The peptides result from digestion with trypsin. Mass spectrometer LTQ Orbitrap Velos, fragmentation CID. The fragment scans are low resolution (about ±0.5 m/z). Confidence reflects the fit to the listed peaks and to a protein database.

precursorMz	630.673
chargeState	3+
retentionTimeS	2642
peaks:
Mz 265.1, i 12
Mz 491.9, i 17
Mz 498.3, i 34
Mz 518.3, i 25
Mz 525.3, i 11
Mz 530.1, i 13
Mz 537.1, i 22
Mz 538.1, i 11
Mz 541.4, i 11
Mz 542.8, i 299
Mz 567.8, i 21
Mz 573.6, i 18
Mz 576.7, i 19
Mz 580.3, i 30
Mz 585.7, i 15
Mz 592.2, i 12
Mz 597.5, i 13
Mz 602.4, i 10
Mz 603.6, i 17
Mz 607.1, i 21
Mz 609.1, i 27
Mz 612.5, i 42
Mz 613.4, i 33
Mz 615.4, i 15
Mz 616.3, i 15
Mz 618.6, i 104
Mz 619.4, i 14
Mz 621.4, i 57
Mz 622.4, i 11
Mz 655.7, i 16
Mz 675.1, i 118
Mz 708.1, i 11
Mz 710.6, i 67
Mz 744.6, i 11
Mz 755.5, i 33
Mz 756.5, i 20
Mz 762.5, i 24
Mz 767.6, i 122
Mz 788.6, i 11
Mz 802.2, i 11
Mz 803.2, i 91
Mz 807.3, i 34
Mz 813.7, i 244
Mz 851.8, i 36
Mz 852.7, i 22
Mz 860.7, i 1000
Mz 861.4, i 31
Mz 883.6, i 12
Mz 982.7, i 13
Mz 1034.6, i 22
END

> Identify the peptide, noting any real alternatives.
AVDANAITVNNKVYELR
Assignment confidence: 99%

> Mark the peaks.
  518.3 y8^2
  567.8 y9^2
  580.3 y4
  618.6 y10^2
  675.1 y11^2
  710.6 y12^2
  767.6 y13^2
  803.2 y14^2
  807.3 y6
  860.7 y15^2

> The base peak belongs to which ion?
The signal at m/z 860.7 corresponds to y15^2, namely the last 15 residues (DANAITVNNKVYELR), charge 2+.